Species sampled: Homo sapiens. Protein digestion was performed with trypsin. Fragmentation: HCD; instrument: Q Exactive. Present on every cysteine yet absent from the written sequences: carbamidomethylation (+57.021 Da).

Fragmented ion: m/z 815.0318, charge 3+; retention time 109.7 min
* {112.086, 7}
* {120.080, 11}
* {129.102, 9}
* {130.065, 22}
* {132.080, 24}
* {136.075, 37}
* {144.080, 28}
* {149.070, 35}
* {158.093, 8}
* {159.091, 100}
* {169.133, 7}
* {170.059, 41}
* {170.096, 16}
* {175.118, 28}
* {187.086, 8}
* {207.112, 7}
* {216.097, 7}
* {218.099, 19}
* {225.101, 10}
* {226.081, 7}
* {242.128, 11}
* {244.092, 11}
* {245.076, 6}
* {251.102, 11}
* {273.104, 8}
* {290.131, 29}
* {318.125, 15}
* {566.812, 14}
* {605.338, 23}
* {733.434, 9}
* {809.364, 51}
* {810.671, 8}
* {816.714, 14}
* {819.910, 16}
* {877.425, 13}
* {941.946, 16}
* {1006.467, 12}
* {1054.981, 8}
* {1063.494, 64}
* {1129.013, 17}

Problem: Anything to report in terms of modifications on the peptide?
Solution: Negative.

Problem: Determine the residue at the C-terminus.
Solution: It is arginine (R).

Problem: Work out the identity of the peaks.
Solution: y1 +R 175.118, y5 605.338, y6 +K 733.434, y9(2+) +ENR 566.812, y13(2+) 819.910, y14(2+) +D 877.425, y15(2+) +E 941.946, y16(2+) +E 1006.467, y17(2+) +N 1063.494, y18(2+) +M 1129.013, b2 +WM 318.125, y1-NH3 158.093, y17-NH3(2+) 1054.981, a2 290.131, precursor-NH3(3+) 809.364, NE-CO internal 216.097, NE-H2O internal 226.081, NE internal 244.092, ED internal 245.076, Imm-R-NH3 112.086, Imm-F 120.080, Imm-Y 136.075, Imm-W 159.091

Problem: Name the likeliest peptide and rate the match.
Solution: WMNEEDYEVDENRKPVSFR, probability 99%

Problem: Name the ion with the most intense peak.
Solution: m/z 159.091 = Imm-W; the immonium ion of tryptophan.

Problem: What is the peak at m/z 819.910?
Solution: At m/z 819.910: y13(2+), corresponding to the last 13 residues (YEVDENRKPVSFR), charge 2+.

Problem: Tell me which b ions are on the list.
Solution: b2.